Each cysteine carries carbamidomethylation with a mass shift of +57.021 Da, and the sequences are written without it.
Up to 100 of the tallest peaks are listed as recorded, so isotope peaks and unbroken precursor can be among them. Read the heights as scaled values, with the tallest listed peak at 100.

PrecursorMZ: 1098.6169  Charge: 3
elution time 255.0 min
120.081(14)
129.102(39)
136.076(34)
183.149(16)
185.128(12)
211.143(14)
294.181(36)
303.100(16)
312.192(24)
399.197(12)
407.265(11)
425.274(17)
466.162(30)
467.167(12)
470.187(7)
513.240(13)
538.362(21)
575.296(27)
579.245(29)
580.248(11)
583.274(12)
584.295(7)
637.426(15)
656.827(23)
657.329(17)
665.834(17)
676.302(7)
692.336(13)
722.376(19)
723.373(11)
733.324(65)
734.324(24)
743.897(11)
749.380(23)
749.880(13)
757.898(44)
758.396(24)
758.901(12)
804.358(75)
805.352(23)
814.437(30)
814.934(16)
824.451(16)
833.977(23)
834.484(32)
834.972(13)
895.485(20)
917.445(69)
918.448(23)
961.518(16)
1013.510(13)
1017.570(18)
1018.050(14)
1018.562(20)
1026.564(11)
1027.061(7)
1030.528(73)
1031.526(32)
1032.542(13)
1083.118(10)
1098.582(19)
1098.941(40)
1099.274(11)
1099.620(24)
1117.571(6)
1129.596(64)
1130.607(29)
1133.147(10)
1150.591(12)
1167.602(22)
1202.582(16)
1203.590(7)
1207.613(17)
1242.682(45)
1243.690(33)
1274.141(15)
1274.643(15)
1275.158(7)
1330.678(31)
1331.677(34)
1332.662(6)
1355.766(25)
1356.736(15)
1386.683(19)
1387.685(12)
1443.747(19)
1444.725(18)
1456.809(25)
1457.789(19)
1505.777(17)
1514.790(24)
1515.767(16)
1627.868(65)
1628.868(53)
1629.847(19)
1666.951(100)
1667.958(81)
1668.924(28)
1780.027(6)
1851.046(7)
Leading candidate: KLPEQDIAQGSYIALPLTLLVLLAGYNHDK
Reliability: 0.90
Alternative assignments: n/a
PTMs: none; Precursor error: +6.6 ppm; Bonds covered: 18 of 29; Order not shown by the fragments: K1-I7, Q9-S11, P16-L17, H28-K30
Peaks accounted for: 129.102: y1-H2O, 136.076: imm Y, 183.149: internal-LP-CO, 185.128: internal-IA, 211.143: internal-LP, 294.181: internal-PLT-H2O, 312.192: internal-PLT, 399.197: y3, 425.274: internal-LPLT, 470.187: internal-PEQD, 513.240: y4, 538.362: internal-PLTLL, 575.296: b11-H2O++, 583.274: internal-PEQDI, 584.295: b11++, 637.426: internal-PLTLLV, 656.827: b12-H2O++, 657.329: b12-H2O++ isotope, 665.834: b12++, 676.302: y5, 722.376: b13++, 733.324: y6, 734.324: y6 isotope, 749.380: b14-NH3++, 749.880: b14-NH3++ isotope, 757.898: b14++, 758.396: b14++ isotope, 758.901: b14++ 2nd isotope, 804.358: y7, 814.437: b15++, 814.934: b15++ isotope, 824.451: b7, 833.977: y15++, 834.484: y15++ isotope, 895.485: b8, 917.445: y8, 918.448: y8 isotope, 961.518: b18-NH3++, 1013.510: y9-NH3, 1017.570: b19-H2O++, 1018.050: b19-NH3++, 1026.564: b19++, 1027.061: b19++ isotope, 1030.528: y9, 1031.526: y9 isotope, 1083.118: b20++, 1129.596: y10, 1130.607: y10 isotope, 1167.602: b11, 1242.682: y11, 1243.690: y11 isotope, 1355.766: y12, 1443.747: b13, 1456.809: y13, 1514.790: b14, 1627.868: b15, 1628.868: b15 isotope, 1666.951: y15, 1667.958: y15 isotope, 1780.027: y16

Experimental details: The sample under study is from Homo sapiens. Sample conditions: strain: HCT116; material: cells; medium: SILAC RPMI 1640 with dialysed fetal bovine serum; method: triple SILAC, Q Exactive DDA Top12 proteome. Digestion protease: trypsin. Fragmentation by HCD.